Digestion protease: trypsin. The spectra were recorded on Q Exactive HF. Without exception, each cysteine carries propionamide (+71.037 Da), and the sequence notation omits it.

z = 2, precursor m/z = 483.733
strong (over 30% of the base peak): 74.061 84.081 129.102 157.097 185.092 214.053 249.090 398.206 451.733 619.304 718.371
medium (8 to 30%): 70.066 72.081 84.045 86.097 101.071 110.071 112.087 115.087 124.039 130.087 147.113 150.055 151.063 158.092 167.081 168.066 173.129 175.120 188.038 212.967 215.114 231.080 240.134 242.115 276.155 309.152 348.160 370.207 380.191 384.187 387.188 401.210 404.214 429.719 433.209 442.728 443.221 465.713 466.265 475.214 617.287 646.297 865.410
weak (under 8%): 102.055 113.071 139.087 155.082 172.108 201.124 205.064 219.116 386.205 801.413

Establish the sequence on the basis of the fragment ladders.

Neutral mass 965.451 Da (precursor m/z 483.733, 2+).

Take water plus a proton (19.018) as the start and read the y series from the C-terminus:
y1 147.113: +128.095 = K
y2 276.155: +129.042 = E
y3 404.214: +128.059 = Q
y5 619.304: +215.090 = a gap that could be N + T, or Q + S
y6 718.371: +99.067 = V
y7 865.410: +147.039 = M(+15.99)
Taking the last y ion from MH+ leaves 101.05 = T

b ions in order from the N-terminus, measured from a proton (1.007):
b2 249.090: +248.083 = a gap that could be M(+15.99) + T
b3 348.160: +99.070 = V

What the steps support is TM[+15.9949]V<215.090>QEK; they leave the rest open.

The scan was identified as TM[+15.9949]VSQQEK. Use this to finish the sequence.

Gap 215.090 -> SQ (215.091)
Its calculated mass is 965.449 Da, and the precursor gives 965.451.

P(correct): 99%
Peak identities: 249.090 b2, 718.371 y6, 129.102 y1-H2O, 619.304 y5, 451.733 prec-CH4SO^2, 84.081 immonium K-NH3, 185.092 b2-CH4SO, 74.061 a1, 84.045 immonium E-H2O, 147.113 y1, 231.080 b2-H2O, 475.214 prec-NH3^2, 130.087 y1-NH3, 72.081 immonium V, 401.210 y7-CH4SO^2, 101.071 immonium Q, 433.209 y7^2, 404.214 y3, 387.188 y3-NH3, 276.155 y2, 348.160 b3, 865.410 y7, 102.055 immonium E, 386.205 y3-H2O, 801.413 y7-CH4SO